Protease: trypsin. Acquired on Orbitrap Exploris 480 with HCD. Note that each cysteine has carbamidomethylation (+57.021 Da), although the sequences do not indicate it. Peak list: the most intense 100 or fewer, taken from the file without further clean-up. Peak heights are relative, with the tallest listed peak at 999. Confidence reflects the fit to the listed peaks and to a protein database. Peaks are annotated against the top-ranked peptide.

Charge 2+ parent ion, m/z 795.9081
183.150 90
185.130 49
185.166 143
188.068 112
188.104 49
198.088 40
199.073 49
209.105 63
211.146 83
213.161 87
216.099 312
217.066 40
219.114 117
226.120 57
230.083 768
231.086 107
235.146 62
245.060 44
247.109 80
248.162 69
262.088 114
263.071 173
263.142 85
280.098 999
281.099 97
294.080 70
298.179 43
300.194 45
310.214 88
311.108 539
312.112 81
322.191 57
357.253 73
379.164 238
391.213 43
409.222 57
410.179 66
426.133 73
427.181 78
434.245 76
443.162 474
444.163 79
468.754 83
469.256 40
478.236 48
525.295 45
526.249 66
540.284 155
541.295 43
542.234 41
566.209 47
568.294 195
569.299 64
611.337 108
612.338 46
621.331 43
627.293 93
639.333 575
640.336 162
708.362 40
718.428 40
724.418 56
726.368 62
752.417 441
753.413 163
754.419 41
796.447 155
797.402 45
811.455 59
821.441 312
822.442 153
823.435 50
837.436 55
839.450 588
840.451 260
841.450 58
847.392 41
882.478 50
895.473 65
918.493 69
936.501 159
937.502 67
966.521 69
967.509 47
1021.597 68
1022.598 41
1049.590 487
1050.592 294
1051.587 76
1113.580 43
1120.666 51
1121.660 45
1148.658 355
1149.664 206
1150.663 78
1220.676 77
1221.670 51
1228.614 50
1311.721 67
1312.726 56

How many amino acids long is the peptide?
Peptide length = 14 residues.

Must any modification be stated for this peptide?
Yes, oxidation on M13.

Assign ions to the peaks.
280.098 -> y2 +M[Oxidation]N, 443.162 -> y3 +Y, 542.234 -> y4 +V, 213.161 -> b2 +IV, 300.194 -> b3 +S, 568.294 -> b5 +MH, 639.333 -> b6 +A, 752.417 -> b7 +L, 839.450 -> b8 +S, 936.501 -> b9 +P, 468.754 -> b9 2+, 1049.590 -> b10 +I, 525.295 -> b10 2+, 1148.658 -> b11 +V, 1311.721 -> b12 +Y, 216.099 -> y2-CH4SO, 262.088 -> y2-H2O, 263.071 -> y2-NH3, 379.164 -> y3-CH4SO, 426.133 -> y3-NH3, 478.236 -> y4-CH4SO, 821.441 -> b8-H2O, 918.493 -> b9-H2O, 185.166 -> a2, 611.337 -> a6, 724.418 -> a7, 811.455 -> a8, 1021.597 -> a10, 1120.666 -> a11, 183.150 -> internal PI-CO, 185.130 -> internal AL, 209.105 -> internal HA, 211.146 -> internal PI, 235.146 -> internal VY-CO, 263.142 -> internal VY, 298.179 -> internal LSP, 310.214 -> internal PIV, 311.108 -> internal YM[Oxidation], 322.191 -> internal HAL, 409.222 -> internal HALS, 410.179 -> internal VYM[Oxidation], 427.181 -> internal SMHA, 281.099 -> y2 M+1, 312.112 -> internal YM[Oxidation] M+1, 444.163 -> y3 M+1, 469.256 -> b9 2+ M+1, 569.299 -> b5 M+1, 612.338 -> a6 M+1, 640.336 -> b6 M+1, 822.442 -> b8-H2O M+1, 840.451 -> b8 M+1, 841.450 -> b8 M+2, 937.502 -> b9 M+1, 1022.598 -> a10 M+1, 1050.592 -> b10 M+1, 1051.587 -> b10 M+2, 1149.664 -> b11 M+1, 1150.663 -> b11 M+2, 1312.726 -> b12 M+1

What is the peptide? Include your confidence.
IVSMHALSPIVYM[Oxidation]N - secure

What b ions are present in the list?
b2, b3, b5, b6, b7, b8, b9, b10, b11 and b12.

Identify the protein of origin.
Egg-specific protein (693022, Q17219), residues 348 to 361.

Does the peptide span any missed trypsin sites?
Count: 0.